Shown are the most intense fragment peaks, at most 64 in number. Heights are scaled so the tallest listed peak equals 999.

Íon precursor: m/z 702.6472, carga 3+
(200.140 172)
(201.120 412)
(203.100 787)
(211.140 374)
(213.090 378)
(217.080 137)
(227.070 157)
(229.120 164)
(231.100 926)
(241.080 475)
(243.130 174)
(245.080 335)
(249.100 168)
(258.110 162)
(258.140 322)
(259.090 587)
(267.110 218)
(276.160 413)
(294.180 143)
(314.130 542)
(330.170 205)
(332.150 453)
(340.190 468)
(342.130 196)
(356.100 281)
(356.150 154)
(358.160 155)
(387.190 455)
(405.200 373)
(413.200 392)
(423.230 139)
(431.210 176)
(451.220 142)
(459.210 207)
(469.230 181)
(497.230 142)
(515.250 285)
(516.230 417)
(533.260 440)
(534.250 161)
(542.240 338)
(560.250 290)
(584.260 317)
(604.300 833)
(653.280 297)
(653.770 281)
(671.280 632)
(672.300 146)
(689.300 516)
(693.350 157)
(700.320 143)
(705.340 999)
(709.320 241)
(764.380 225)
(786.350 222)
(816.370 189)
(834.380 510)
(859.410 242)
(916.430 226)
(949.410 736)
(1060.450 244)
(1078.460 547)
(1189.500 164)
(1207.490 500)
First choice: TETVEEPLEEDETAQEEK
How sure: 0.99
PTMs: none
Molecular formula: C86H136N20O41
Backbone bonds with an ion: 15 of 17
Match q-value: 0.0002
Source protein: Endoplasmin (Hsp90b1, Q66HD0)
Residues: 286-303
Organism: Rattus norvegicus
Residues whose order the peaks leave open: T1-E2, E17-K18
Labelled peaks: y3^2+ = 203.100 | b2-H2O = 213.090 | int. VE = 229.120 | b2 = 231.100 | int. EE-H2O = 241.080 | int. QE = 258.110 | y2-H2O = 258.140 | int. EE = 259.090 | y2 = 276.160 | b3-H2O = 314.130 | b3 = 332.150 | int. VEE = 358.160 | y3-H2O = 387.190 | y3 = 405.200 | b4-H2O = 413.200 | b4 = 431.210 | int. ETVE = 459.210 | int. EEPL = 469.230 | y4-H2O = 515.250 | y4-NH3 = 516.230 | y4 = 533.260 | b5-H2O = 542.240 | b5 = 560.250 | int. PLEED = 584.260 | y5 = 604.300 | b6-H2O = 671.280 | b6 = 689.300 | y12-H2O^2+ = 700.320 | y6 = 705.340 | y12^2+ = 709.320 | b7 = 786.350 | y7-H2O = 816.370 | y7 = 834.380 | y8 = 949.410 | y9-H2O = 1060.450 | y9 = 1078.460 | y10-H2O = 1189.500 | y10 = 1207.490

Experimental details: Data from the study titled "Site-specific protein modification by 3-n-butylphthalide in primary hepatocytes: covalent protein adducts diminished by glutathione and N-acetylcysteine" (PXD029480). The sample under study is from Rattus norvegicus. Protein cleavage by trypsin. The experiment used Q Exactive HF-X as its mass spectrometer.